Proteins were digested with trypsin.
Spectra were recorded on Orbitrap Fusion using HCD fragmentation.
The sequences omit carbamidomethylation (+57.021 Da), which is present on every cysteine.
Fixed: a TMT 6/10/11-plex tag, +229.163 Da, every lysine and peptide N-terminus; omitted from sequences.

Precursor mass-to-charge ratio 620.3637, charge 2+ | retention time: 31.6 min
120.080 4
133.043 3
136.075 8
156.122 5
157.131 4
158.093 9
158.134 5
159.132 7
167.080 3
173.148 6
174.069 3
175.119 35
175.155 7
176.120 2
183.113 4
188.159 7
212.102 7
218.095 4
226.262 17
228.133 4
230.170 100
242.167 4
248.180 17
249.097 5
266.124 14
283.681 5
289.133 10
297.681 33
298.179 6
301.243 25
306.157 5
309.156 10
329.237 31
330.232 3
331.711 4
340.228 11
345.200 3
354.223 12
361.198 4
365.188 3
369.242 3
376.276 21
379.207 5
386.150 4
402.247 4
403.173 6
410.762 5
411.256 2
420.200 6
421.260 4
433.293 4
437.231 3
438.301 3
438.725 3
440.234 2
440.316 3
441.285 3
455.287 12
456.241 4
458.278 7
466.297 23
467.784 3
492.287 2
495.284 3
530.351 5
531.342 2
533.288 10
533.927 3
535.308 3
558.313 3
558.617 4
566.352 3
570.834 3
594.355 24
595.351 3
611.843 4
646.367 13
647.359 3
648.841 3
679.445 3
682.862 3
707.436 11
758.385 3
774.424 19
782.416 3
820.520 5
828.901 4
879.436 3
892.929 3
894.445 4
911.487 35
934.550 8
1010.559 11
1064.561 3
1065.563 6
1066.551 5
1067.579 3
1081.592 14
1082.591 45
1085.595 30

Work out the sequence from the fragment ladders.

At charge 2+, a precursor m/z of 620.3637 gives a neutral mass of 1238.713 Da.

The y series goes from the C-terminus, and its starting value is water plus a proton (19.018):
y1 175.119: +156.101 = R
y2 306.157: +131.038 = M
y3 420.200: +114.043 = N
y4 533.288: +113.088 = L/I
y5 646.367: +113.079 = L/I
y6 774.424: +128.057 = Q
y7 911.487: +137.063 = H
MH+ exceeds the last y ion by 328.23, corresponding to V with the terminal +229.16

In the b series, reading runs from the N-terminus and begins at a proton (1.007):
b1 329.237: +328.230 = V with the terminal +229.16
b2 466.297: +137.060 = H
b3 594.355: +128.058 = Q
b4 707.436: +113.081 = L/I
b5 820.520: +113.084 = L/I
b6 934.550: +114.030 = N
Gap from the last b ion to MH+ - H2O: 287.16 = perhaps M + R (order unknown)

For the matched peptide, VHQILNMR, the calculated mass is 1238.712 Da. The ladders do not distinguish L from I.

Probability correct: 99%
Fragment ions: y1 (175.12), y2 (306.16), y3 (420.20), y4 (533.29), y5 (646.37), y6 (774.42), y7 (911.49), y7++ (456.24), b1 (329.24), b2 (466.30), b3 (594.36), b4 (707.44), b4++ (354.22), b5 (820.52), b5++ (410.76), b6 (934.55), b6++ (467.78), y1-NH3 (158.09), y2-NH3 (289.13), y3-NH3 (403.17), y6-NH3++ (379.21), y7-NH3 (894.45), b5-NH3++ (402.25), a1 (301.24), a2 (438.30), a3 (566.35), a4 (679.45), precursor-NH3++ (611.84), internal HQIL (492.29), tag ion (230.17), y1 isotope (176.12)